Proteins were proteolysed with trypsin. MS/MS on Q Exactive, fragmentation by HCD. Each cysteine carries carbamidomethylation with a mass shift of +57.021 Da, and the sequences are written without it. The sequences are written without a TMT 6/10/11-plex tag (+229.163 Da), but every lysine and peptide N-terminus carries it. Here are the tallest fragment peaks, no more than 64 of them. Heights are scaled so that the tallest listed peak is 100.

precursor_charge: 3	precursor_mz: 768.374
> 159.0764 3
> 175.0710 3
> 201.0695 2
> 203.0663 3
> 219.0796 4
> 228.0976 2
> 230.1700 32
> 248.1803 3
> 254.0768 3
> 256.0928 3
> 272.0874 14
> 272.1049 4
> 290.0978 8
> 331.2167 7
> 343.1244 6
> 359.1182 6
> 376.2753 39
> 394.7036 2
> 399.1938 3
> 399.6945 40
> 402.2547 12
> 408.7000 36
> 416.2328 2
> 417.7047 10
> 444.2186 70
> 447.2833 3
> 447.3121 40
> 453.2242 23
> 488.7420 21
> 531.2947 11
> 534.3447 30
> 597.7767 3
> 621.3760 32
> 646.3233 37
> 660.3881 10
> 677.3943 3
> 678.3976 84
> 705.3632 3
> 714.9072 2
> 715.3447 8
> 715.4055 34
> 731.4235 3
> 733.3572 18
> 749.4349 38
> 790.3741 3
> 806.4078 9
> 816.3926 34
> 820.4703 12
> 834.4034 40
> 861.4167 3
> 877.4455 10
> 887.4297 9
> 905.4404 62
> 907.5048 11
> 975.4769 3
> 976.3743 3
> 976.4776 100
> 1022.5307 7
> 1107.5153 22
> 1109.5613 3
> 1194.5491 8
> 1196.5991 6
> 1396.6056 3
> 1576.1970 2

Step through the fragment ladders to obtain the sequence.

Taking the precursor at m/z 768.374 with its charge of 3+, we get a neutral mass of 2302.100 Da.

y ladder, read from the C-terminal end, beginning with water plus a proton (19.018):
y1 376.2753: +357.2575 = K(+229.16)
y2 447.3121: +71.0368 = A
y3 534.3447: +87.0326 = S
y4 621.3760: +87.0313 = S
y5 678.3976: +57.0216 = G
y6 749.4349: +71.0373 = A
y7 820.4703: +71.0354 = A
y8 907.5048: +87.0345 = S
y9 1022.5307: +115.0259 = D
y10 1109.5613: +87.0306 = S
y11 1196.5991: +87.0378 = S
Delta mass, final y ion to intact peptide (MH+): 1106.51 = a gap (residues unknown)

The b-ion series, read from the N-terminus, with a start of 1.007 (one proton):
b1 331.2167: +330.2094 = T with the terminal +229.16
b2 402.2547: +71.0380 = A
b3 531.2947: +129.0400 = E
b4 646.3233: +115.0286 = D
b5 733.3572: +87.0339 = S
b6 834.4034: +101.0462 = T
b7 905.4404: +71.0370 = A
b8 976.4776: +71.0372 = A
b9 1107.5153: +131.0377 = M
b10 1194.5491: +87.0338 = S
b12 1396.6056: +202.0565 = a gap consistent with D + S

The spectrum matches TAEDSTAAMSSDSAAGSSAK, whose calculated mass is 2302.100 Da.

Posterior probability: 0.99
Fragment matches: 376.2753 (y1+) | 447.3121 (y2+) | 534.3447 (y3+) | 621.3760 (y4+) | 678.3976 (y5+) | 749.4349 (y6+) | 820.4703 (y7+) | 907.5048 (y8+) | 1022.5307 (y9+) | 1109.5613 (y10+) | 1196.5991 (y11+) | 331.2167 (b1+) | 402.2547 (b2+) | 531.2947 (b3+) | 646.3233 (b4+) | 733.3572 (b5+) | 834.4034 (b6+) | 905.4404 (b7+) | 976.4776 (b8+) | 1107.5153 (b9+) | 1194.5491 (b10+) | 1396.6056 (b12+) | 660.3881 (y5-H2O+) | 731.4235 (y6-H2O+) | 715.3447 (b5-H2O+) | 816.3926 (b6-H2O+) | 887.4297 (b7-H2O+) | 705.3632 (a5+) | 806.4078 (a6+) | 877.4455 (a7+) | 159.0764 (internal-SA) | 175.0710 (internal-SS) | 201.0695 (internal-MS-H2O) | 203.0663 (internal-DS) | 219.0796 (internal-MS) | 272.0874 (internal-SSD-H2O) | 290.0978 (internal-SSD) | 230.1700 (cleaved tag)